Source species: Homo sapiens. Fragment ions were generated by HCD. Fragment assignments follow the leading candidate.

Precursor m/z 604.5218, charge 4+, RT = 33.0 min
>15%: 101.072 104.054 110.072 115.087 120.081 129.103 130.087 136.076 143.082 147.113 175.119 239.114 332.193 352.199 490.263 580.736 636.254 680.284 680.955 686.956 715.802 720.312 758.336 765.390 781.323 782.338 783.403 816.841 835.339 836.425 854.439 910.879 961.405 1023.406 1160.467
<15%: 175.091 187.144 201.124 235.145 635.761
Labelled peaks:
- 101.072: immonium Q
- 104.054: immonium M
- 110.072: immonium H
- 115.087: a2
- 129.103: y1-18
- 130.087: y1-17
- 143.082: b2
- 147.113: y1
- 239.114: int HT
- 332.193: y3
- 352.199: int TLH
- 490.263: y5
- 580.736: y11^2
- 635.761: y12-18^2
- 636.254: y12-17^2
- 680.284: y13^2
- 686.956: y20^3
- 715.802: y14^2
- 720.312: y7
- 758.336: y22^3
- 765.390: b8-18
- 781.323: y15^2
- 783.403: b8
- 816.841: y16^2
- 835.339: y8
- 836.425: b9-18
- 854.439: b9
- 910.879: y18^2
- 961.405: y19^2
- 1023.406: y10
- 1160.467: y11
ID: AATLHTSTAMAAQHGMDDDGTGQK, secure
Modified residues: none | Formula: C96H155N31O38S2 | Organism: Homo sapiens | Stretches of unproven order: T3-L4, S7-T8, A12-Q13, G15-M16, G20-T21, G22-Q23